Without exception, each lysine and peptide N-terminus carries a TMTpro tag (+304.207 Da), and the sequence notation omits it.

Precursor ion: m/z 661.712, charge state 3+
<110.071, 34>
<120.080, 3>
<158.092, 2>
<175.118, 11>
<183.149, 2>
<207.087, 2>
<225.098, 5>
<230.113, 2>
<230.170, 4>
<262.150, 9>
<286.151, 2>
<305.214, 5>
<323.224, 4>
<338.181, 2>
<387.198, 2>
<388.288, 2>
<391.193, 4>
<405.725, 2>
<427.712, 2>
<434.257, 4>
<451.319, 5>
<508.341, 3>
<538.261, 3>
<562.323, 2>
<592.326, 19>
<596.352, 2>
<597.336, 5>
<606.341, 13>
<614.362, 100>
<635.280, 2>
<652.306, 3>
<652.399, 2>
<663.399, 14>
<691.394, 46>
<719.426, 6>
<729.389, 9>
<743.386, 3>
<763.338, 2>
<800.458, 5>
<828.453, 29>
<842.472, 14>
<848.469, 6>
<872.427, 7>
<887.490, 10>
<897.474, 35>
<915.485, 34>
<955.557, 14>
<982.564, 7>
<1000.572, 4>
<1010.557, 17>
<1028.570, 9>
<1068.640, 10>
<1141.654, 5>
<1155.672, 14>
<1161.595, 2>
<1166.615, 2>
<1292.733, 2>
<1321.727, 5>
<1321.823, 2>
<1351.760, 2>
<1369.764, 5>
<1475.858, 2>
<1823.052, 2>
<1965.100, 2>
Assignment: ETGVHSLLIDPLTQR [99%]
Modifications: only the fixed ones; Chemical formula: C81[13C]7H148N22[15N]2O27; Monoisotopic mass: 1982.1121 Da; Bonds covered: 10 of 14; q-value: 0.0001; From protein: Myopalladin (Mypn, Q5DTJ9); Position in protein: 1120-1134; Protein's organism: Mus musculus; Precursor neutral mass: 1982.114 Da; Order taken from the database: T2-G3, P11-Q14
Fragment annotation: 110.07 is Imm-H | 158.09 is y1-NH3 | 175.12 is y1 | 207.09 is int(HS-H2O) | 225.10 is int(HS) | 230.11 is int(TQ) | 286.15 is y2-NH3 | 305.21 is intact tag | 338.18 is int(HSL) | 387.20 is y3-NH3 | 405.73 is b5-H2O++ | 434.26 is b1 | 562.32 is b8-H2O++ | 592.33 is b3 | 596.35 is y5-H2O | 597.34 is y5-NH3 | 614.36 is y5 | 663.40 is a4 | 691.39 is b4 | 729.39 is y6 | 800.46 is a5 | 828.45 is b5 | 842.47 is y7 | 887.49 is a6 | 897.47 is b6-H2O | 915.49 is b6 | 955.56 is y8 | 1000.57 is a7 | 1010.56 is b7-H2O | 1028.57 is b7 | 1068.64 is y9 | 1141.65 is b8 | 1155.67 is y10 | 1292.73 is y11 | 1351.76 is b10-H2O | 1369.76 is b10

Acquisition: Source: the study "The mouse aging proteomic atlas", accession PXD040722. Material from Mus musculus was analysed. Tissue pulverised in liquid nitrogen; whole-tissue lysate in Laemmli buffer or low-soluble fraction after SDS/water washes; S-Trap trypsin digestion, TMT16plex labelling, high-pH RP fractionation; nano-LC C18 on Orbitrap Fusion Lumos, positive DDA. Sample details: strain: C57BL/6J; genotype: wild type; mixed in run: ages 6, 15, 24 and 30 months. The proteins were cleaved with trypsin. Source instrument: Orbitrap Fusion Lumos.